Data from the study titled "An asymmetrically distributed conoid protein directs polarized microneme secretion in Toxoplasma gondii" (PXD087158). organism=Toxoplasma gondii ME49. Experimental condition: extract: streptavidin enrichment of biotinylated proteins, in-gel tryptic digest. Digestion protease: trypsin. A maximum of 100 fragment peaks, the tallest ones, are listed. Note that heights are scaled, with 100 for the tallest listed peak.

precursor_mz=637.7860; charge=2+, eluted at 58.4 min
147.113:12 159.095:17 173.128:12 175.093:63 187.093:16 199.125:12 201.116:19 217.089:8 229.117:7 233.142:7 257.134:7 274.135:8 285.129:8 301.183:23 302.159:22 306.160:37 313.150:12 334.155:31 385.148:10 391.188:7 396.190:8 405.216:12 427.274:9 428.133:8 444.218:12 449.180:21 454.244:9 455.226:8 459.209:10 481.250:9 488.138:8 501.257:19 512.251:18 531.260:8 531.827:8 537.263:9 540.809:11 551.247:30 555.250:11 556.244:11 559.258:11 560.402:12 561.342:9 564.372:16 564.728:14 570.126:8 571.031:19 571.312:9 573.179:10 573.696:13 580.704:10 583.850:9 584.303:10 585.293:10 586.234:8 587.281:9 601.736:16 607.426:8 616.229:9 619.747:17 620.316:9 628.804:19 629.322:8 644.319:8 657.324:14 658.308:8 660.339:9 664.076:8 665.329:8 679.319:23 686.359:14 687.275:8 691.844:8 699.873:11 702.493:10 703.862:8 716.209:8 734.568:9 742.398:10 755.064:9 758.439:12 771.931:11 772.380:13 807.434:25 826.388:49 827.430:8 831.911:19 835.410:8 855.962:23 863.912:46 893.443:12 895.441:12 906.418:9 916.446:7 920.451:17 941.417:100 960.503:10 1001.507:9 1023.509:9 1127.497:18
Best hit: FWDFQGMTSR (90%)
Elemental formula: C58H79N15O16S
Calculated mass: 1273.5550 Da
Precursor error: +1.9 ppm
Explained intensity: 20%
Bond coverage: 4 of 9
Taxon: Toxoplasma gondii
Order taken from the database: Q5-R10
Explained peaks: a2 (306.160); b2 (334.155); b3 (449.180); y9-18^2 (555.250); y6 (679.319); y7 (826.388); y8 (941.417); y9 (1127.497)